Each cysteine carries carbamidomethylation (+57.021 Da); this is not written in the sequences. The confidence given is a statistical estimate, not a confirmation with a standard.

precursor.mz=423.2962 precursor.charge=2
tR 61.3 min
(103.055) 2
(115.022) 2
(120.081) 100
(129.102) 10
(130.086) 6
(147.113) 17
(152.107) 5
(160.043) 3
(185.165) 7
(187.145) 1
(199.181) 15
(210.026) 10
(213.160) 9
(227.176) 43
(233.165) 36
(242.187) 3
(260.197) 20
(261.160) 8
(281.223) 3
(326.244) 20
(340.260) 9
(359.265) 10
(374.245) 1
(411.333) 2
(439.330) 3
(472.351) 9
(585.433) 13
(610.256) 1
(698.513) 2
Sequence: IFLLKVL
Conf.: 0.35
Not ruled out: none close
Neutral mass: 844.578 Da
Marked peaks: 120.081 is immonium F, 227.176 is int(LL), 233.165 is a2, 199.181 is int(LL-CO), 585.433 is y5, 359.265 is y3, 472.351 is y4, 213.160 is y2-H2O, 261.160 is b2, 242.187 is int(LK), 374.245 is b3

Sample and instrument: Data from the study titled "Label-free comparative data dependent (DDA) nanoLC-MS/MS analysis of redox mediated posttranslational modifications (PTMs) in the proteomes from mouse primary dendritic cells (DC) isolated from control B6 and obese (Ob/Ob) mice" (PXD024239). The sample is from Mus musculus. Splenic dendritic cells (Flt3-L expanded) lysed; reduced (TCEP), alkylated (iodoacetamide), digested with Lys-C, trypsin and Glu-C; C18 desalted. Easy nLC 1000, 120 min gradient, Q Exactive HF positive DDA top15 HCD; technical duplicates. Protease for the digest: trypsin. Analysis was carried out on Q Exactive HF.